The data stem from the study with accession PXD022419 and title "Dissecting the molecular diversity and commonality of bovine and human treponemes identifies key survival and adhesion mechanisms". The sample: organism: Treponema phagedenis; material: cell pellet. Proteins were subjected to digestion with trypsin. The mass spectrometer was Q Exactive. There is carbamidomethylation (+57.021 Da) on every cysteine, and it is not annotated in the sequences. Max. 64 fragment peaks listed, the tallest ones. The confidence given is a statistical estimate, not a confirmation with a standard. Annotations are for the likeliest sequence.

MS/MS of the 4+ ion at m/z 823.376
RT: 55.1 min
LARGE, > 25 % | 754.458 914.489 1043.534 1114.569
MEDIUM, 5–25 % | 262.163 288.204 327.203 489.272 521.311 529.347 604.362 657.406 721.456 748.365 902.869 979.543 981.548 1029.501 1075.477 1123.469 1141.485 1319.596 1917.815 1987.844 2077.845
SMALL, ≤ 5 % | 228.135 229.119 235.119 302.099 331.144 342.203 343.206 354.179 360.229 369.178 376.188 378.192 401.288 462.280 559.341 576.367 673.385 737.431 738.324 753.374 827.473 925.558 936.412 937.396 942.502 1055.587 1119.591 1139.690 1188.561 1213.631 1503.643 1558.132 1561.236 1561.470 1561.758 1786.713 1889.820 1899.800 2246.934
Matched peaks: 288.204 = y2 +LR; 401.288 = y3 +I; 529.347 = y4 +Q; 657.406 = y5 +Q; 754.458 = y6 +P; 914.489 = y7 +C; 1043.534 = y8 +E; 1114.569 = y9 +A; 1213.631 = y10 +V; 302.099 = b3 +EDG; 748.365 = b7; 1141.485 = b10 +DYD; 902.869 = b16++; 1917.815 = b17 +I; 2077.845 = b18 +C; 737.431 = y6-NH3; 1123.469 = b10-H2O; 1786.713 = b16-H2O; 1899.800 = b17-H2O; 1889.820 = a17; 235.119 = int(PH); 331.144 = int(CGI); 354.179 = int(PQQ)
First choice: EDGLPHVDYDKCTGCGICVAECPQQILR
Probability: 0.99
Alternative assignments: none
Formula: C136H216N40O47S4; Calculated mass: 3289.4624 Da; Share of listed intensity explained: 61%; Backbone bonds with an ion: 14 of 27; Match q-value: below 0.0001; Source protein: Ion-translocating oxidoreductase complex subunit B (rnfB, A0AAE6IX08); Residues: 159-186; Neutral mass: 3289.475 Da